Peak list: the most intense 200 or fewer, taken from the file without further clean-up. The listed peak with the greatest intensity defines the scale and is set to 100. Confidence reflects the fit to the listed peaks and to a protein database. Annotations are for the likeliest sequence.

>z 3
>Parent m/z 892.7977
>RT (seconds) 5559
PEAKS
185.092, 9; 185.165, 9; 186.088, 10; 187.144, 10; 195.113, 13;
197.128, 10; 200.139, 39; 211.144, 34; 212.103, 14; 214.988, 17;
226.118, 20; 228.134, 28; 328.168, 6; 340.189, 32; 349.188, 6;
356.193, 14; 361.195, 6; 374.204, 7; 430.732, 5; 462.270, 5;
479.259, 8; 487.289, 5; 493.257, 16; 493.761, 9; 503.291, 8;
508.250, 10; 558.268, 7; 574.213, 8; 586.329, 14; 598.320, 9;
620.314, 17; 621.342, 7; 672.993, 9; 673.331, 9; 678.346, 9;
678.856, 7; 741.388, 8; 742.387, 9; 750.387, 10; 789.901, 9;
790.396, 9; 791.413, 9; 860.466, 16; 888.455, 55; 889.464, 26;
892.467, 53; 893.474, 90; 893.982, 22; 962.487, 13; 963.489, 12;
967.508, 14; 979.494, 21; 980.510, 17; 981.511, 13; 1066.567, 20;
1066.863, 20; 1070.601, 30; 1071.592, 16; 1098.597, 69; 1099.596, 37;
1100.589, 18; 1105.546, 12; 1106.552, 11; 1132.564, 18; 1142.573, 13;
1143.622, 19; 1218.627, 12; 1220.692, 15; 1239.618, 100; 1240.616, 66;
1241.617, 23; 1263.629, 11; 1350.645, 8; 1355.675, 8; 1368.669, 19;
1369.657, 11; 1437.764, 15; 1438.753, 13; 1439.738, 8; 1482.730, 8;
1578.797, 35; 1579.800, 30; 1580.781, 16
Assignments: 361.195 is y2 | 621.342 is y4 | 750.387 is y5 | 979.494 is y7 | 1142.573 is y8 | 1239.618 is y9 | 620.314 is y9²⁺ | 1368.669 is y10 | 1578.797 is y12 | 789.901 is y12²⁺ | 741.388 is b7 | 888.455 is b8 | 493.257 is b9²⁺ | 1098.597 is b10 | 598.320 is b11²⁺ | 1437.764 is b13 | 430.732 is y6-H2O²⁺ | 962.487 is y7-NH3 | 1350.645 is y10-H2O | 967.508 is b9-H2O | 860.466 is a8 | 1070.601 is a10 | 185.092 is SP internal | 211.144 is PL internal | 340.189 is PLE internal | 493.761 is b9²⁺ 13C | 790.396 is y12²⁺ 13C | 889.464 is b8 13C | 963.489 is y7-NH3 13C | 1099.596 is b10 13C | 1240.616 is y9 13C | 1241.617 is y9 13C2 | 1579.800 is y12 13C
Peptide: LESRSPAFPLPLEPYTQEFLWR
Chance of being right: 0.99
Molecular formula: C127H186N30O34
Mass error: -1.3 ppm
Backbone bonds with an ion: 12 of 21
Species: Mus musculus
Residues the ladder does not order: L1-A7, T16-Q17, F19-L20, W21-R22

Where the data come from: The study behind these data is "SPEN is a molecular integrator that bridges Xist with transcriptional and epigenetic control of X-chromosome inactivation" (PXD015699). The specimen is from Mus musculus. Recorded for this sample: material: nuclear extract; extract: GFP-trap immunoprecipitate. enzyme=trypsin. Run on Q Exactive HF-X, fragmented with HCD.